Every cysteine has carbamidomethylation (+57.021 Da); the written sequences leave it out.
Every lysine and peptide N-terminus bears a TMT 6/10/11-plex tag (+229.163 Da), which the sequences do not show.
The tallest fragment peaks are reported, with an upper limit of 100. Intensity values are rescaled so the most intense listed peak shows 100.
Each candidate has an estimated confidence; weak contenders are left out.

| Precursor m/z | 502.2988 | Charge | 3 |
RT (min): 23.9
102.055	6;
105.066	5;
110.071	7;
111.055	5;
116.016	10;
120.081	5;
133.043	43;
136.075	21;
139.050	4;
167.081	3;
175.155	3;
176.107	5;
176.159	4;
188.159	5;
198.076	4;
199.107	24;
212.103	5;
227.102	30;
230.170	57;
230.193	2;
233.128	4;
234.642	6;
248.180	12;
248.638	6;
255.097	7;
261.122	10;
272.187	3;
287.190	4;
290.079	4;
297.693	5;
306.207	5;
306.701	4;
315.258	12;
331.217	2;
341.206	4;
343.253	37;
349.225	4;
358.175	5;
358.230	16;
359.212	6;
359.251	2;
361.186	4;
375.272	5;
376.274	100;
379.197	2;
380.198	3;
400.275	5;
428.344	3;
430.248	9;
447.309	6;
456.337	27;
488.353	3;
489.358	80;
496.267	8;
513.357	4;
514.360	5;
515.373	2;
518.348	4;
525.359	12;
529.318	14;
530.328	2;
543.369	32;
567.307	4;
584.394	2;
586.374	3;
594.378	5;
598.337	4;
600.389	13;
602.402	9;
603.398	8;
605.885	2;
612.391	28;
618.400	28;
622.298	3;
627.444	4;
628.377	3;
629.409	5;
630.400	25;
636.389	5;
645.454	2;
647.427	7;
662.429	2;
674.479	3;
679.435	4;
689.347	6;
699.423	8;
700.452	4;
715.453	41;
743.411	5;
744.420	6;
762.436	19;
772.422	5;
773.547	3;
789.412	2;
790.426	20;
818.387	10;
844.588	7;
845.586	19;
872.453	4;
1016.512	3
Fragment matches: 376.274 is y1; 489.358 is y2; 618.400 is y3; 715.453 is y4; 358.230 is y4²⁺; 343.253 is b1; 456.337 is b2; 543.369 is b3; 630.400 is b4; 790.426 is b5; 359.251 is y1-NH3; 600.389 is y3-H2O; 349.225 is y4-H2O²⁺; 525.359 is b3-H2O; 612.391 is b4-H2O; 772.422 is b5-H2O; 315.258 is a1; 428.344 is a2; 515.373 is a3; 602.402 is a4; 762.436 is a5; 199.107 is int(PE-CO); 227.102 is int(PE); 102.055 is imm. E; 133.043 is imm. C(cam); 230.170 is whole tag
First choice: ILSSCPEIK
ID confidence: 99%
PTMs: only the fixed ones; Precursor error: +0.6 ppm; Backbone bonds with an ion: 8 of 8; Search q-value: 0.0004; Source protein: Pyridoxal phosphate homeostasis protein (PROSC, A0A8V0Z0W5); Position in protein: 137-145; Neutral mass: 1503.875 Da; Stretches of unproven order: none

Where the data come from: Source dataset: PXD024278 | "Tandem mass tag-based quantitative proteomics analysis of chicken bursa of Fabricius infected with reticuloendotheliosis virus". The sample was prepared from Gallus gallus. Sample conditions: strain: specific-pathogen-free chicken; material: bursa of Fabricius; fraction: 5. Digestion: trypsin. Mass spectrometer Q Exactive Plus, fragmentation HCD.